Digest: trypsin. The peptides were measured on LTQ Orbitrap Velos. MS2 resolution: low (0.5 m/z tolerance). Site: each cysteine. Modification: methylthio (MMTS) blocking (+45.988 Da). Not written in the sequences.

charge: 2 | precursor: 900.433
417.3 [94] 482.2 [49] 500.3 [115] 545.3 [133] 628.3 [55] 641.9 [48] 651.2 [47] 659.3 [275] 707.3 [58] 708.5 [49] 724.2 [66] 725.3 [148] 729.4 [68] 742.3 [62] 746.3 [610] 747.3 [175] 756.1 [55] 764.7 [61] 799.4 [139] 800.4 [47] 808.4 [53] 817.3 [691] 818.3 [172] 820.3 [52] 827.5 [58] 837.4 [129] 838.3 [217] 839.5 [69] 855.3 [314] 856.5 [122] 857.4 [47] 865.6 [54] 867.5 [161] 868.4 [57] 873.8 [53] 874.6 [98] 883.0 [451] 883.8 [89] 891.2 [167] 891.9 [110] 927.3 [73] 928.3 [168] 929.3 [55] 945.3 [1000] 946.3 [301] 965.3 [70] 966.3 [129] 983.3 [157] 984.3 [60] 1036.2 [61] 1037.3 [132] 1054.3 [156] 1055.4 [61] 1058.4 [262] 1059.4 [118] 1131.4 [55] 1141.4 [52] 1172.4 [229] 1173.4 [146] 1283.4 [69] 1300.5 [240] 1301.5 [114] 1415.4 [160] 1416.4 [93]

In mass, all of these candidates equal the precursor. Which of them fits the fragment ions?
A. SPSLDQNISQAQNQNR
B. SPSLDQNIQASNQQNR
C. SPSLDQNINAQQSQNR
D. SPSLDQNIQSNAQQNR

Option B: SPSLDQNIQASNQQNR. Matched b and y ions by option: 17 for A, 21 for B, 15 for C and 18 for D.

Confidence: 0.99
Fragment matches:
mz,ion
417.3,y3
482.2,b5-H2O
500.3,b5
545.3,y4
628.3,b6
659.3,y5
724.2,b7-H2O
725.3,b7-NH3
742.3,b7
746.3,y6
747.3,y6 isotope
764.7,y13²⁺
799.4,y14-H2O²⁺ or y7-H2O
808.4,y14²⁺
817.3,y7
818.3,y7 isotope
837.4,b8-H2O
838.3,b8-NH3
839.5,b8-NH3 isotope
855.3,b8
856.5,b8 isotope
891.2,prec-H2O²⁺
927.3,y8-H2O
928.3,y8-NH3
929.3,y8-NH3 isotope
945.3,y8
946.3,y8 isotope
965.3,b9-H2O
966.3,b9-NH3
983.3,b9
984.3,b9 isotope
1036.2,b10-H2O
1037.3,b10-NH3
1054.3,b10
1055.4,b10 isotope
1058.4,y9
1059.4,y9 isotope
1141.4,b11
1172.4,y10
1173.4,y10 isotope
1283.4,y11-NH3
1300.5,y11
1301.5,y11 isotope
1415.4,y12
1416.4,y12 isotope